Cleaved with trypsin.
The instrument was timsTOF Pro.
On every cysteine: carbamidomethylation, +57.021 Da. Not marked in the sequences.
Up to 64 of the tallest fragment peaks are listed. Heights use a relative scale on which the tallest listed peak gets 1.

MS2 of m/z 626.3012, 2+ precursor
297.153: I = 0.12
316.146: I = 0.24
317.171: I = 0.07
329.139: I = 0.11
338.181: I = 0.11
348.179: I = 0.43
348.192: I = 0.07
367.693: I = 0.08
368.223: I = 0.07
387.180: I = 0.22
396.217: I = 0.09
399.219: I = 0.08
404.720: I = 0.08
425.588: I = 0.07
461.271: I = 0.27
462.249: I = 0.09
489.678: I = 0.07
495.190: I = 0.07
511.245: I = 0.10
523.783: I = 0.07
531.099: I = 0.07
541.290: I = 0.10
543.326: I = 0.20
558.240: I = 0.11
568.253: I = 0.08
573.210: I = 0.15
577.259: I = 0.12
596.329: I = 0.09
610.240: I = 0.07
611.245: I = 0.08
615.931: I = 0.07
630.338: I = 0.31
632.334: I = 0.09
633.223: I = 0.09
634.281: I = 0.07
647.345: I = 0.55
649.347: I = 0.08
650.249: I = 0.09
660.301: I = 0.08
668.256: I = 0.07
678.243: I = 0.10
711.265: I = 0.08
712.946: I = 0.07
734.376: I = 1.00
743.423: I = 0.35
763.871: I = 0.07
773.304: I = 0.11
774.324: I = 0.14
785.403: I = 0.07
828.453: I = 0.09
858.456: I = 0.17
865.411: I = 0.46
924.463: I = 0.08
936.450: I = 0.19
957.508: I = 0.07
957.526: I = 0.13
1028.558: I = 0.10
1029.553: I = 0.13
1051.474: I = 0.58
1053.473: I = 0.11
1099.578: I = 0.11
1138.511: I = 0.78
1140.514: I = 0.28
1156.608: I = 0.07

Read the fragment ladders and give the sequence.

The neutral mass is 1250.588 Da for the 2+ precursor at m/z 626.3012.

Take water plus a proton (19.018) as the start and read the y series from the C-terminus:
y ion 348.179: +329.161 = a stretch of undetermined residues
y ion 461.271: +113.092 = L/I
y ion 647.345: +186.074 = W
y ion 734.376: +87.031 = S
y ion 865.411: +131.035 = M
y ion 936.450: +71.039 = A
y ion 1051.474: +115.024 = D
y ion 1138.511: +87.037 = S
Remainder from the last y ion to MH+: 113.08 = L/I

Series: b; read from: N-terminus; start: a proton (1.007):
b ion 316.146: +315.139 = a gap that may be E + W (this step gives no order)
b ion 387.180: +71.034 = A

Together the steps give LSDAMSWL[gap 329.161], with each open stretch written as its mass. Any L could be I.

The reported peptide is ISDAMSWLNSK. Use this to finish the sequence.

329.161: NSK, 329.170 by calculation
The whole peptide comes to 1250.597 Da, against 1250.588 measured.

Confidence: 99%
Fragment annotation:
y6	734.376
y10	1138.511
y9	1051.474
y5	647.345
y7	865.411
y3	348.179
y4	461.271
b3	316.146
b4	387.180
y8	936.450
y6++	367.693